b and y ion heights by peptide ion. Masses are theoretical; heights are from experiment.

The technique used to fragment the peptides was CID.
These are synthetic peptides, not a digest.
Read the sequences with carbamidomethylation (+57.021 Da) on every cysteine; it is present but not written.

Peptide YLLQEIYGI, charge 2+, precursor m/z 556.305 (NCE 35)
189.123	195	y2
277.155	104	b2
352.187	882	y3
390.239	91	b3
465.271	324	y4
518.297	480	b4
594.313	350	y5
647.340	324	b5
722.372	78	y6
760.424	999	b6
835.456	13	y7
923.487	519	b7
980.509	493	b8

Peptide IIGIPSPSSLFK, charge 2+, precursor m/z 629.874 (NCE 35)
227.175	70	b2
284.197	150	b3
397.281	270	b4
431.737	20	y8(2+)
494.334	10	b5
581.366	10	b6
678.419	20	b7
862.467	999	y8
1032.572	130	y10

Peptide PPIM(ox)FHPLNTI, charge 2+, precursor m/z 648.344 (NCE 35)
233.150	10	y2
308.197	20	b3
347.193	60	y3
370.183	70	b6(2+)
418.710	50	b7(2+)
421.232	10	y7(2+)
455.232	50	b4
460.277	40	y4
475.252	190	b8(2+)
532.273	789	b9(2+)
551.292	120	y9(2+)
557.329	599	y5
582.797	869	b10(2+)
599.818	140	y10(2+)
602.301	100	b5
694.388	20	y6
739.360	999	b6
836.412	60	b7
841.457	20	y7
949.496	410	b8
988.492	20	y8
1063.539	50	b9
1164.587	10	b10
1198.629	20	y10

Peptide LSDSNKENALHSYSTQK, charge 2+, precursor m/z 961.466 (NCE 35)
316.150	13	b3
376.219	78	y3
403.182	26	b4
463.251	182	y4
480.225	13	b9(2+)
482.248	26	y8(2+)
517.225	52	b5
605.297	26	b11(2+)
626.314	221	y5
639.310	26	y11(2+)
645.320	117	b6
648.813	13	b12(2+)
703.357	130	y12(2+)
713.346	804	y6
730.344	65	b13(2+)
760.379	117	y13(2+)
773.860	13	b14(2+)
774.363	234	b7
803.895	999	y14(2+)
824.384	65	b15(2+)
850.405	895	y7
861.408	389	y15(2+)
888.406	726	b8
904.924	208	y16(2+)
1034.526	234	y9
1072.527	350	b10
1148.569	467	y10
1209.586	649	b11
1277.612	480	y11
1296.618	208	b12
1405.707	143	y12
1459.681	221	b13
1519.750	13	y13
1546.713	91	b14
1647.761	65	b15

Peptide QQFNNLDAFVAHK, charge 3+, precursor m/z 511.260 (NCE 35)
336.695	98	y6(2+)
355.209	49	y3
394.208	65	y7(2+)
450.751	98	y8(2+)
454.277	49	y4
564.793	508	y10(2+)
601.346	65	y5
632.279	49	b5
638.328	999	y11(2+)
672.383	82	y6
693.333	33	b12(2+)
702.357	16	y12(2+)
787.410	197	y7

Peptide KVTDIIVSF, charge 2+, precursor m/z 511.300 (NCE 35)
166.086	210	y1
253.118	649	y2
329.218	30	b3
335.710	10	b6(2+)
352.187	230	y3
385.245	80	b7(2+)
428.761	190	b8(2+)
444.245	40	b4
465.271	250	y4
557.329	410	b5
578.355	20	y5
670.413	519	b6
693.382	20	y6
769.482	999	b7
794.429	20	y7
856.514	400	b8

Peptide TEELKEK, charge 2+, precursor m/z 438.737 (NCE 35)
147.113	70	y1
231.098	390	b2
259.171	20	y4(2+)
276.155	60	y2
323.692	30	y5(2+)
360.140	130	b3
365.685	10	b6(2+)
388.213	80	y6(2+)
404.250	110	y3
473.224	50	b4
517.334	220	y4
601.319	20	b5
646.377	999	y5
730.362	110	b6
775.420	60	y6

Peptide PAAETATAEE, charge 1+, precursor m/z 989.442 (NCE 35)
369.177	170	b4
470.225	100	b5
541.262	230	b6
621.273	110	y6
642.309	190	b7
713.346	330	b8
750.315	50	y7
821.352	60	y8
842.389	999	b9

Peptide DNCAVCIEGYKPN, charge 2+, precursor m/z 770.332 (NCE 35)
230.114	220	y2
358.208	549	y3
390.108	50	b3
461.145	100	b4
521.272	80	y4
560.213	270	b5
578.293	420	y5
655.797	130	y11(2+)
704.305	70	b12(2+)
707.336	370	y6
712.818	100	y12(2+)
720.244	90	b6
820.420	120	y7
833.328	150	b7
962.371	190	b8
980.451	669	y8
1019.392	60	b9
1079.519	190	y9
1150.556	120	y10
1182.455	999	b10
1310.587	689	y11

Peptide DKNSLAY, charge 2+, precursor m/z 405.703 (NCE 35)
182.081	639	y1
244.129	40	b2
253.118	270	y2
279.648	30	b5(2+)
315.166	50	b6(2+)
348.190	10	y6(2+)
366.202	20	y3
445.204	20	b4
558.288	240	b5
567.277	70	y5
629.325	999	b6